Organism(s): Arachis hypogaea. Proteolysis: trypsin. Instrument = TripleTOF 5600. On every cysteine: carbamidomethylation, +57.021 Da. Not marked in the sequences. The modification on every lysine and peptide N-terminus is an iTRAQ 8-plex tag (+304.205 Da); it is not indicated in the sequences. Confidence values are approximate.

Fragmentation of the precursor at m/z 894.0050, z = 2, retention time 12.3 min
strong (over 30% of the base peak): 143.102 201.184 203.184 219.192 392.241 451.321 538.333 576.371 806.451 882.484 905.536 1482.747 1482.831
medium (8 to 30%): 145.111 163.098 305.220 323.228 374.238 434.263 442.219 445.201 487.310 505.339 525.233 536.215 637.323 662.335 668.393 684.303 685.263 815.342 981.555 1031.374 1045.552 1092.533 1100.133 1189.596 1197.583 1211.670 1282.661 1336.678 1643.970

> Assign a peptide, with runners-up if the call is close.
SIATEVQSESK, probability 99%

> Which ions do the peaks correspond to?
451.321: y1+, 882.484: y5+, 981.555: y6+, 1282.661: y9+, 392.241: b1+, 576.371: b3+, 806.451: b5+, 905.536: b6+, 1336.678: b10+, 487.310: b2-H2O+

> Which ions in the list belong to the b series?
b1, b3, b5, b6 and b10.

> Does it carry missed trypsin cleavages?
Missed cleavages: none.